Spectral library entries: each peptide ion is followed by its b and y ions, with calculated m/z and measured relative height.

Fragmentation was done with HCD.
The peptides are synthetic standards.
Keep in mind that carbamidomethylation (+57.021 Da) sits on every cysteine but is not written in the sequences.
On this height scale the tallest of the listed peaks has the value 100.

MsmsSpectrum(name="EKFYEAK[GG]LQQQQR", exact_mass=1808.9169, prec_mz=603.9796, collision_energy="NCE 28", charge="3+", masses=[175.119, 258.145, 303.178, 344.180, 400.722, 405.213, 431.236, 505.751, 521.791, 557.310, 559.295, 562.293, 568.277, 621.831, 626.322, 687.353, 697.319, 703.363, 776.897, 800.437, 1010.494, 1042.575], heights=[24, 11, 20, 8, 7, 17, 44, 6, 18, 23, 100, 8, 10, 15, 8, 91, 15, 33, 47, 63, 10, 7], ann=["y1", "b2", "y2", "y5^2+", "y6^2+", "b3", "y3", "b7^2+", "y7^2+", "y8^2+", "y4", "b8^2+", "b4", "y9^2+", "b9^2+", "y5", "b5", "y10^2+", "y11^2+", "y6", "b7", "y7"])

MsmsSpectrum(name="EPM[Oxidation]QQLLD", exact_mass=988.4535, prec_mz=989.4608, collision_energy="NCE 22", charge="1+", masses=[488.271, 502.197, 616.330, 630.255, 743.339, 763.365, 856.423], heights=[15, 10, 15, 27, 70, 20, 100], ann=["y4", "b4", "y5", "b5", "b6", "y6", "b7"])

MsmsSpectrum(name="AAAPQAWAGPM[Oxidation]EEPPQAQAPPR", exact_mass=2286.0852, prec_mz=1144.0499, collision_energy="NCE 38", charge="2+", masses=[143.081, 175.119, 214.119, 272.172, 369.224, 439.230, 440.262, 510.267, 568.320, 639.357, 696.346, 767.383, 864.469, 961.521, 1090.564, 1219.607, 1463.695, 1520.684, 1591.753], heights=[4, 9, 5, 4, 28, 8, 11, 8, 5, 8, 5, 4, 8, 100, 12, 6, 1, 4, 1], ann=["b2", "y1", "b3", "y2", "y3", "b5", "y4", "b6", "y5", "y6", "b7", "b8", "y8", "y9", "y10", "y11", "y13", "b15", "y15"])

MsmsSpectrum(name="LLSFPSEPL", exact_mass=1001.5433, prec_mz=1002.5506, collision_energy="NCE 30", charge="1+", masses=[132.102, 227.175, 229.155, 314.207, 358.197, 445.229, 461.276, 542.282, 558.329, 689.350, 774.403], heights=[9, 29, 100, 26, 8, 5, 4, 93, 3, 19, 6], ann=["y1", "b2", "y2", "b3", "y3", "y4", "b4", "y5", "b5", "y6", "b7"])

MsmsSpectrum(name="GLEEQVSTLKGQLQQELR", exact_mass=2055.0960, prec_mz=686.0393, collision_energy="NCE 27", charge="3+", masses=[171.113, 175.119, 288.203, 300.155, 429.198, 545.304, 550.315, 557.257, 606.857, 656.325, 657.380, 673.363, 692.378, 700.896, 743.357, 750.431, 786.447, 814.460, 878.981, 914.505, 943.503, 971.527, 1099.622], heights=[24, 2, 4, 12, 7, 8, 10, 5, 7, 11, 19, 8, 8, 100, 4, 59, 5, 41, 51, 1, 56, 16, 3], ann=["b2", "y1", "y2", "b3", "b4", "y4", "y9^2+", "b5", "y10^2+", "b6", "y11^2+", "y5", "b13^2+", "y12^2+", "b7", "y13^2+", "y6", "y14^2+", "y15^2+", "y7", "y16^2+", "y8", "y9"])

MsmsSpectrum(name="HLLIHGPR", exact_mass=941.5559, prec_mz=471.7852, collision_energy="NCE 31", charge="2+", masses=[175.119, 233.630, 251.150, 329.193, 364.234, 403.256, 466.252, 477.318, 579.336, 692.420, 805.504], heights=[24, 2, 52, 9, 10, 7, 22, 2, 29, 100, 47], ann=["y1", "y4^2+", "b2", "y3", "b3", "y7^2+", "y4", "b4", "y5", "y6", "y7"])

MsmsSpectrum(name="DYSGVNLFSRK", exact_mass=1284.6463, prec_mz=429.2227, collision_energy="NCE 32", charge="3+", masses=[147.113, 269.161, 279.098, 303.214, 325.703, 366.130, 382.724, 390.246, 432.259, 460.769, 504.285, 537.314, 650.398, 764.441, 863.510, 920.531], heights=[13, 4, 13, 4, 3, 2, 22, 34, 12, 21, 48, 100, 42, 71, 4, 2], ann=["y1", "y4^2+", "b2", "y2", "y5^2+", "b3", "y6^2+", "y3", "y7^2+", "y8^2+", "y9^2+", "y4", "y5", "y6", "y7", "y8"])

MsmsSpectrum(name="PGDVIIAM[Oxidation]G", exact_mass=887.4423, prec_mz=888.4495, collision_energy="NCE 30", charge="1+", masses=[155.081, 223.075, 270.108, 294.112, 369.177, 407.196, 482.261, 520.280, 595.345, 666.382, 813.417], heights=[2, 12, 54, 13, 100, 7, 95, 4, 27, 14, 3], ann=["b2", "y2", "b3", "y3", "b4", "y4", "b5", "y5", "b6", "b7", "b8"])

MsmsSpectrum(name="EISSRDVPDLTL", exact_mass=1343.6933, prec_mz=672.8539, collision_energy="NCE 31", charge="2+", masses=[132.102, 233.150, 243.134, 330.166, 346.234, 500.241, 556.783, 558.313, 573.299, 607.307, 688.326, 787.394, 884.447, 928.510, 999.474, 1015.542, 1102.574, 1112.558, 1213.606], heights=[10, 54, 7, 2, 2, 4, 3, 16, 2, 8, 23, 53, 2, 2, 100, 3, 17, 49, 6], ann=["y1", "y2", "b2", "b3", "y3", "b9^2+", "b10^2+", "y5", "b5", "b11^2+", "b6", "b7", "b8", "y8", "b9", "y9", "y10", "b10", "b11"])

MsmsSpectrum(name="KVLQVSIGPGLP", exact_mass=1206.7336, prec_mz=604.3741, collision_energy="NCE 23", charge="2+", masses=[116.071, 228.171, 229.155, 341.255, 383.229, 440.250, 461.790, 469.313, 490.300, 546.842, 553.334, 568.382, 640.366, 655.414, 739.435, 768.498, 825.519, 867.493, 979.594, 980.578, 1092.678], heights=[100, 2, 5, 5, 10, 8, 2, 8, 32, 71, 2, 30, 7, 3, 2, 13, 13, 1, 44, 17, 86], ann=["y1", "b2", "y2", "b3", "y4", "y5", "b9^2+", "b4", "b10^2+", "b11^2+", "y6", "b5", "y7", "b6", "y8", "b7", "b8", "y9", "b10", "y10", "b11"])

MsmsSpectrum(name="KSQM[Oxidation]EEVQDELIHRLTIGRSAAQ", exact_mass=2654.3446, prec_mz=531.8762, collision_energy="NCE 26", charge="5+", masses=[147.076, 216.134, 218.114, 246.118, 310.639, 344.193, 375.160, 403.899, 424.695, 441.593, 479.288, 491.228, 522.302, 536.815, 546.237, 560.644, 589.305, 603.331, 605.344, 620.271, 636.353, 661.886, 679.368, 702.389, 718.428, 722.382, 749.313, 782.950, 803.437, 840.463, 848.382, 904.492, 916.521], heights=[12, 4, 2, 8, 11, 21, 14, 2, 2, 2, 3, 14, 7, 8, 2, 25, 5, 83, 35, 28, 100, 24, 26, 4, 11, 10, 39, 10, 3, 27, 5, 7, 1], ann=["y1", "b2", "y2", "b4^2+", "b5^2+", "b3", "b6^2+", "y11^3+", "b7^2+", "y12^3+", "y13^3+", "b4", "y14^3+", "y10^2+", "b9^2+", "y15^3+", "y6", "y16^3+", "y11^2+", "b5", "y17^3+", "y12^2+", "y18^3+", "y7", "y13^2+", "y19^3+", "b6", "y14^2+", "y8", "y15^2+", "b7", "y16^2+", "y9"])

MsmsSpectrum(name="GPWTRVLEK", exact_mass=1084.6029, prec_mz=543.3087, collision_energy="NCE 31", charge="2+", masses=[147.113, 155.081, 276.155, 341.161, 389.239, 466.272, 514.798, 598.310, 644.409, 697.378, 745.457, 810.462, 931.536, 939.505], heights=[62, 31, 31, 12, 12, 12, 38, 19, 12, 25, 50, 69, 69, 100], ann=["y1", "b2", "y2", "b3", "y3", "y7^2+", "y8^2+", "b5", "y5", "b6", "y6", "b7", "y7", "b8"])